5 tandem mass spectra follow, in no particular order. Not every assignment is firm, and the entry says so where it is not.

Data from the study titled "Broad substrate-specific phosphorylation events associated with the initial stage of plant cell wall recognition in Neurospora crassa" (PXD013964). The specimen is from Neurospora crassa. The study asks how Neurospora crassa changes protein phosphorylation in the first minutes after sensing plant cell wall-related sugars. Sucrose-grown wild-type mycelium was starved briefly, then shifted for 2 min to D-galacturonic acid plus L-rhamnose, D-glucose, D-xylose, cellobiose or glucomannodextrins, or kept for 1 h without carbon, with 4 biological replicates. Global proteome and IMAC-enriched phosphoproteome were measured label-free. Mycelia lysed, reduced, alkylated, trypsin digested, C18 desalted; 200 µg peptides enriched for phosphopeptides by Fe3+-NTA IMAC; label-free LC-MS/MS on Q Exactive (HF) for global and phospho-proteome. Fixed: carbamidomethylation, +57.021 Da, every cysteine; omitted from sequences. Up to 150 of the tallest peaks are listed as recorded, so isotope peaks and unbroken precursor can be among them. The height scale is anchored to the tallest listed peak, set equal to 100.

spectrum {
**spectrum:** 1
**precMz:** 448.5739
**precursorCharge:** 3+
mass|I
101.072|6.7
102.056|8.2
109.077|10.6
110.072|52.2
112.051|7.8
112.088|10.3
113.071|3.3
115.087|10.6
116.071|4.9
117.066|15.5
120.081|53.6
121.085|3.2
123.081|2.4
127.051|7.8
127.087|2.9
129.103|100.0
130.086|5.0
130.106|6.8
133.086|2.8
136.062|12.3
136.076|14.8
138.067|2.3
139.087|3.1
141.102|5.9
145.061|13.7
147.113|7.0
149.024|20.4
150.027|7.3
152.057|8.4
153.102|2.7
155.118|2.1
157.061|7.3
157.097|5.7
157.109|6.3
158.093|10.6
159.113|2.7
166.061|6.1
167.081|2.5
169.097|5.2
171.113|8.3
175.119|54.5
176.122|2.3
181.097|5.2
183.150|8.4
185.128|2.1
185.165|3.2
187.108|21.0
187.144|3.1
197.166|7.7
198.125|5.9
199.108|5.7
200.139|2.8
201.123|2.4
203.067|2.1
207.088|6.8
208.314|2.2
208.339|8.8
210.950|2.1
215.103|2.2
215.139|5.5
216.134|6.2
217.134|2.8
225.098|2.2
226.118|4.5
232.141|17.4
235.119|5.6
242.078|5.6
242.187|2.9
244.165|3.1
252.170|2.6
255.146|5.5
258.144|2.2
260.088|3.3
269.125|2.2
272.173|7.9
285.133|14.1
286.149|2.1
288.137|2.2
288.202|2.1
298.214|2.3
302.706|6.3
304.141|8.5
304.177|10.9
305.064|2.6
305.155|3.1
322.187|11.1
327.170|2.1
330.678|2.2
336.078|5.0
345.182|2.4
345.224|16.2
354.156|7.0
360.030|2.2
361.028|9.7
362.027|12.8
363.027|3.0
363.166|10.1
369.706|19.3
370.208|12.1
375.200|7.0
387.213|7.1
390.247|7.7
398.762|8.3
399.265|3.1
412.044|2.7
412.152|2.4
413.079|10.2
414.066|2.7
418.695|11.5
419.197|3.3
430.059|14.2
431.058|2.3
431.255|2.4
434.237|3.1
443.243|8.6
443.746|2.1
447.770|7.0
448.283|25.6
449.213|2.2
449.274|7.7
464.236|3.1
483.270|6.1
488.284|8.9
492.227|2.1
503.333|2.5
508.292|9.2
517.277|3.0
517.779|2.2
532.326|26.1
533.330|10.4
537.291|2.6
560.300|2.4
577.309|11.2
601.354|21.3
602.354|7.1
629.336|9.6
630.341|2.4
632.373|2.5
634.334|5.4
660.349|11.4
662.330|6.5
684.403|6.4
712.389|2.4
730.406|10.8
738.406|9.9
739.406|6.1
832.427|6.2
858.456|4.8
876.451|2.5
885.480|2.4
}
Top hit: no peptide assigned

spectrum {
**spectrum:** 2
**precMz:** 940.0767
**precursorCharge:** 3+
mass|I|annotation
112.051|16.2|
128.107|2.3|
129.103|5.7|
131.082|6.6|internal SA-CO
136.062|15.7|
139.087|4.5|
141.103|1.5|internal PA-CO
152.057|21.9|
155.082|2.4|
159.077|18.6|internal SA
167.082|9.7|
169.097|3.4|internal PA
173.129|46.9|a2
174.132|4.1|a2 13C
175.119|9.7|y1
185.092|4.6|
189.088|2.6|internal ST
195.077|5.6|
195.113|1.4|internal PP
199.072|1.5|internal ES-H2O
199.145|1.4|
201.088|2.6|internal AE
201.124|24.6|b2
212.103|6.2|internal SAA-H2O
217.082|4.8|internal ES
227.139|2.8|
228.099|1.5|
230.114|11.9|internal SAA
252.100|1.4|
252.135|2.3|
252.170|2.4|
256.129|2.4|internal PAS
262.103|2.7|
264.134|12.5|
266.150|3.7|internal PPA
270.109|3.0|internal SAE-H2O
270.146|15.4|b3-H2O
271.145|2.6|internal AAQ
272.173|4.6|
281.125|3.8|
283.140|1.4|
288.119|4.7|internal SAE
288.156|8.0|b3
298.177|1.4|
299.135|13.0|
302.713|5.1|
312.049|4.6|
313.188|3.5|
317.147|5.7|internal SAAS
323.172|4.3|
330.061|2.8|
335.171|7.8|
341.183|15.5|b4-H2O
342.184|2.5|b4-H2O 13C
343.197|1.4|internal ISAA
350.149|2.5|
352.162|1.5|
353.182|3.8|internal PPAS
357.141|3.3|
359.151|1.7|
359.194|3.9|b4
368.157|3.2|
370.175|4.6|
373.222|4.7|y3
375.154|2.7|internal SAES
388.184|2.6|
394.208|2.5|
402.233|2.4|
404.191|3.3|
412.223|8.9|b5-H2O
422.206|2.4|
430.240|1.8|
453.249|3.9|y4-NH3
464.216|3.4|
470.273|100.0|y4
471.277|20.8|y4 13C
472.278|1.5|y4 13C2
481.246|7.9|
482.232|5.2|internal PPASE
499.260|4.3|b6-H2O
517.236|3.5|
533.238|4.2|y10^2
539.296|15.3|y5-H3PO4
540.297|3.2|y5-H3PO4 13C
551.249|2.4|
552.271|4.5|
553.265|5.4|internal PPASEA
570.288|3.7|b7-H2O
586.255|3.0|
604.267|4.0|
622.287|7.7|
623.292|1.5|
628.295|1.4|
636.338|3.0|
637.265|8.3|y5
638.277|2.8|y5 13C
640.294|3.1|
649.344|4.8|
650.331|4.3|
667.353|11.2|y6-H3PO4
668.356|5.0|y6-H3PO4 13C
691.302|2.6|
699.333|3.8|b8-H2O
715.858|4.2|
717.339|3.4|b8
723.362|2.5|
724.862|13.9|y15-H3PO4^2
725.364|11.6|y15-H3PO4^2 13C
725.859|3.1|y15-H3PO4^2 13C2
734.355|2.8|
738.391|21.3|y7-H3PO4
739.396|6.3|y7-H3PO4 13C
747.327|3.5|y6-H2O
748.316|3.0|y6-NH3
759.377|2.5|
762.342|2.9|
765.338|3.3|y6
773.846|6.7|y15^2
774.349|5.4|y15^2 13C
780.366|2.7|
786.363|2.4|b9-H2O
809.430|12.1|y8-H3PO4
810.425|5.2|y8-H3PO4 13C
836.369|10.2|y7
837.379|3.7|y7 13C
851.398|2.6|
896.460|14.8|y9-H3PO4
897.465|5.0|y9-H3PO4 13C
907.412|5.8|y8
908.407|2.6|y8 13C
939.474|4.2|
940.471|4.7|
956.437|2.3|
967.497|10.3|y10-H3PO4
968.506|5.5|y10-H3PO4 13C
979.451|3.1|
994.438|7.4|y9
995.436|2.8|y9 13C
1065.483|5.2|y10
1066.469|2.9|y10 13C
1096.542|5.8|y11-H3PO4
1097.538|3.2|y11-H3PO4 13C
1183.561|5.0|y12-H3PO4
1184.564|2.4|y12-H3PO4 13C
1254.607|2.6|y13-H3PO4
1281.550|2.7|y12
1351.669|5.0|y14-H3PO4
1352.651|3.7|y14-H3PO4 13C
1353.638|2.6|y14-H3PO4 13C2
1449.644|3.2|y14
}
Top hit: SISAASAESSTIS[+79.9663]PPASEASAAQS[+79.9663]PPTR
Conf.: 0.70
Runners-up: SISAASAES[+79.9663]STISPPASEASAAQS[+79.9663]PPTR, 0.10; SISAASAESS[+79.9663]TISPPASEASAAQS[+79.9663]PPTR, 0.10; SISAASAESST[+79.9663]ISPPASEASAAQS[+79.9663]PPTR, 0.05

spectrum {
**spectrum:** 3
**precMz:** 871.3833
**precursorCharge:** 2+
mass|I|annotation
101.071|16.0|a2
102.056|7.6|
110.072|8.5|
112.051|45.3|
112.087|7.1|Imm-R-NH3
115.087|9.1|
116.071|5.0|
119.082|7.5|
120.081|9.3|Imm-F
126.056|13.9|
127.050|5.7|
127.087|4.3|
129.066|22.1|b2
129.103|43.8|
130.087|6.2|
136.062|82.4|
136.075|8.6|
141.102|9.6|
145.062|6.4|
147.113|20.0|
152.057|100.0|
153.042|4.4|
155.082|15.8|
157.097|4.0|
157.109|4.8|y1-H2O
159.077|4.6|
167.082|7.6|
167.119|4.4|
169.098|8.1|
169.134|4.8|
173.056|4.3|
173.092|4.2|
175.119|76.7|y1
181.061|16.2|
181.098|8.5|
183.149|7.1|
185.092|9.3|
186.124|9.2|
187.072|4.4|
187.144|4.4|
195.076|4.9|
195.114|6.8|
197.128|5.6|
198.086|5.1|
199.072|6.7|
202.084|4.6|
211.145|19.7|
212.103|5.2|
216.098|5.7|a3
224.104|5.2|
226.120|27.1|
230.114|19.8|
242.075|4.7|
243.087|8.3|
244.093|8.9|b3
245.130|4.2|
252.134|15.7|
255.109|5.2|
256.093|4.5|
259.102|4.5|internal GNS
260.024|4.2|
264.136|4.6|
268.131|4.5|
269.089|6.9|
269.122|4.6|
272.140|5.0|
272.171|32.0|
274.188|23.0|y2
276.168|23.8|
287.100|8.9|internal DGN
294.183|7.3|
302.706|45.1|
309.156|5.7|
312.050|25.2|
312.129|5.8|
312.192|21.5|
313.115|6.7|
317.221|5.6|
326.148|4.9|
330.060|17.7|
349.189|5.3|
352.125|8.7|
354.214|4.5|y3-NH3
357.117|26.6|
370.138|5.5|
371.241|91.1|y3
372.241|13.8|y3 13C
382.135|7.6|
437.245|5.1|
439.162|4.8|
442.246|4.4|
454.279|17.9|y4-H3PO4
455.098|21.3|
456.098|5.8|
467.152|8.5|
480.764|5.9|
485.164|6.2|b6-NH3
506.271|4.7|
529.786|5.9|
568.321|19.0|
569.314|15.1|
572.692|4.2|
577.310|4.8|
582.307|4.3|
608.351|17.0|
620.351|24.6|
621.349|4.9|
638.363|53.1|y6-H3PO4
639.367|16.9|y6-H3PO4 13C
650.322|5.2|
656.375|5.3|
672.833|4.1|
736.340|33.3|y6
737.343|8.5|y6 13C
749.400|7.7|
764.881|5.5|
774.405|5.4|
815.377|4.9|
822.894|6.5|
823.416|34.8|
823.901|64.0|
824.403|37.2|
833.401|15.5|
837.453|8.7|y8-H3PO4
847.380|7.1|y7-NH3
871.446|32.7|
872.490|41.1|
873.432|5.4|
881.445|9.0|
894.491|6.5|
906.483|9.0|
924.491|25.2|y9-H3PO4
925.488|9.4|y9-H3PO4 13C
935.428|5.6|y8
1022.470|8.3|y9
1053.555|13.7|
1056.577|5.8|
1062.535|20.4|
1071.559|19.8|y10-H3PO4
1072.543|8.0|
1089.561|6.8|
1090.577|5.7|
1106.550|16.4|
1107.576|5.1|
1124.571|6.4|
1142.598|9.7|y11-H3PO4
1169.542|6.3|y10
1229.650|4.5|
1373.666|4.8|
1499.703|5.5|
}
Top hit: GADGNSAFSAQPST[+79.9663]PVR
Conf.: 0.90
Runners-up: GADGNSAFSAQPS[+79.9663]TPVR, 0.10
Modified residues: phosphorylation on T14; Elemental formula: C69H109N22O29P; Calculated monoisotopic mass: 1740.7468 Da

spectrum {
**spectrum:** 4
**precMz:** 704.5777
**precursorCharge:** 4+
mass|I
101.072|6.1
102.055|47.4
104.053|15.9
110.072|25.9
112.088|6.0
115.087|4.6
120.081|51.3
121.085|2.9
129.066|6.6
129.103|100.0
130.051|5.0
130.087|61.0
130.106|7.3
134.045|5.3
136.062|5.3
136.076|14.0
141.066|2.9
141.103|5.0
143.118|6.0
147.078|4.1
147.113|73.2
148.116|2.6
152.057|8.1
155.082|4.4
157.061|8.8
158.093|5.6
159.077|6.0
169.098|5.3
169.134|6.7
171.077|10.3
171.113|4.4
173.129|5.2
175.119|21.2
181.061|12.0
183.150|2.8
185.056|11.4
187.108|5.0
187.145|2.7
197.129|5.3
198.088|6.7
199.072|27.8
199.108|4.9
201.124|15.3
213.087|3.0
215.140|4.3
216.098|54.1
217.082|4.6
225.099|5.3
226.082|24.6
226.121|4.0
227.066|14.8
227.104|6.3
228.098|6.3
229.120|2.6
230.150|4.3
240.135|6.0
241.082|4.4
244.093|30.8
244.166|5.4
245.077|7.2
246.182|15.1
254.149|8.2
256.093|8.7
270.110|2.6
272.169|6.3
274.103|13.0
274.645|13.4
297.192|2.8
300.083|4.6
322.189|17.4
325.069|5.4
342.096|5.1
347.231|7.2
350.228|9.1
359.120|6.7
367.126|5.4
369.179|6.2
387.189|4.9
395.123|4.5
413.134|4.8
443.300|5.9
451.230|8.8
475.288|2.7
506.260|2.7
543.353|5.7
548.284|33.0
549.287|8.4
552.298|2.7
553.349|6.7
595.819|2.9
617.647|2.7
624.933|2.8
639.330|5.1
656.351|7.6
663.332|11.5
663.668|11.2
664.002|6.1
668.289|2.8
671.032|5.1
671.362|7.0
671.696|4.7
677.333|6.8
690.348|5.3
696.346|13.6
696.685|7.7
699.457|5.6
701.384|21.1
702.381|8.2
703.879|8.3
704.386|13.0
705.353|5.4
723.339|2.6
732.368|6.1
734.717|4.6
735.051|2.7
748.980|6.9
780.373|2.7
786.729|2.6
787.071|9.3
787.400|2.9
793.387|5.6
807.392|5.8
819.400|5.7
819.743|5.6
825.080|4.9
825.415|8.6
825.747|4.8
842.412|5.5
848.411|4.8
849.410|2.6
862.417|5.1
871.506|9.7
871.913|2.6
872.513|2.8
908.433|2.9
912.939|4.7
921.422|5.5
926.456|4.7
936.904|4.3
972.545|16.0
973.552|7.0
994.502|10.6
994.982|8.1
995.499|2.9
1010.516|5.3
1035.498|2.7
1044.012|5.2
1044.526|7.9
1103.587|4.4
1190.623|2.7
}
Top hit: no confident match

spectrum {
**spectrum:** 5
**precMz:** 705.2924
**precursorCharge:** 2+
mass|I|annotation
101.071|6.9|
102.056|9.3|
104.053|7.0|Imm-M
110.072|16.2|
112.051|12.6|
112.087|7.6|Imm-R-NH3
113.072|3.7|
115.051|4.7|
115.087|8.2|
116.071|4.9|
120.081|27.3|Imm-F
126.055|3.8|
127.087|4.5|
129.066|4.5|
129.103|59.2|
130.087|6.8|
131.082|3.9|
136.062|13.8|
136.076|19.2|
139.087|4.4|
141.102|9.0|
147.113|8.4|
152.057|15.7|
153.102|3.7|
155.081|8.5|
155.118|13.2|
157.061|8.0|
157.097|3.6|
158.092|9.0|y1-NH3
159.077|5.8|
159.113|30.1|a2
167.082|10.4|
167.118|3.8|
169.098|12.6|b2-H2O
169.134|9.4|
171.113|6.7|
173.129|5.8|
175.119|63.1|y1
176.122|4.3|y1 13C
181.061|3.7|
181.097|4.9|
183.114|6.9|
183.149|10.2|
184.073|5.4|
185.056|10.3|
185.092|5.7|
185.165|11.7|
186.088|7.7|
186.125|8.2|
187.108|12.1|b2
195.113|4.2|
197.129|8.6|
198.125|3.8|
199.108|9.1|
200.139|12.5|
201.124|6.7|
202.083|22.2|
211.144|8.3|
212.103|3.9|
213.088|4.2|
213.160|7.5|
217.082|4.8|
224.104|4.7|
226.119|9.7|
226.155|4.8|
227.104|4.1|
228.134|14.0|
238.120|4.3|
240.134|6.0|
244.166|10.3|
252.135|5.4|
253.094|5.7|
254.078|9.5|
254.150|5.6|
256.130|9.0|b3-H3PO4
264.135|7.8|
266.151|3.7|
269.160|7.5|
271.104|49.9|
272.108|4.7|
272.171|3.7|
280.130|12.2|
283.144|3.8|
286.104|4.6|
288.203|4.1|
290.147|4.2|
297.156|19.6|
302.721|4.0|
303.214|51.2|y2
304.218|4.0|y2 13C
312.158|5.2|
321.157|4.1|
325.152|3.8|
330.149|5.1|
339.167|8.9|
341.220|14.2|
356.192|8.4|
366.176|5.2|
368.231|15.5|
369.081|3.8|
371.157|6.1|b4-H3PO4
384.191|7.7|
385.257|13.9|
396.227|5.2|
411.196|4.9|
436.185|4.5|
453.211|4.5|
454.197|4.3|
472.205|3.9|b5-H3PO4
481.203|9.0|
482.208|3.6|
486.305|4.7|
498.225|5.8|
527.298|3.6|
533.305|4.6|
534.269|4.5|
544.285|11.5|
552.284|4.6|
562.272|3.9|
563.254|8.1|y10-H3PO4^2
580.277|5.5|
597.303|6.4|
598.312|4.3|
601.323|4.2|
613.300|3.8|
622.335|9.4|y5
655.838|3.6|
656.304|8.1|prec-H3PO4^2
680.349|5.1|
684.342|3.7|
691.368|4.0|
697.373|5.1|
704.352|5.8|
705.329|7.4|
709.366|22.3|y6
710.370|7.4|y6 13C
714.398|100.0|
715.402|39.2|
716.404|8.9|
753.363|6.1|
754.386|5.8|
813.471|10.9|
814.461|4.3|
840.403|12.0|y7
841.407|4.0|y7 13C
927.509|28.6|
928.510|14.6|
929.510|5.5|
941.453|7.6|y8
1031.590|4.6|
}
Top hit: SVS[+79.9663]DTMSGFDKR
Conf.: 0.90
Runners-up: none
Modified residues: phosphorylation on S3; Elemental formula: C54H89N16O24PS; Calculated monoisotopic mass: 1408.5694 Da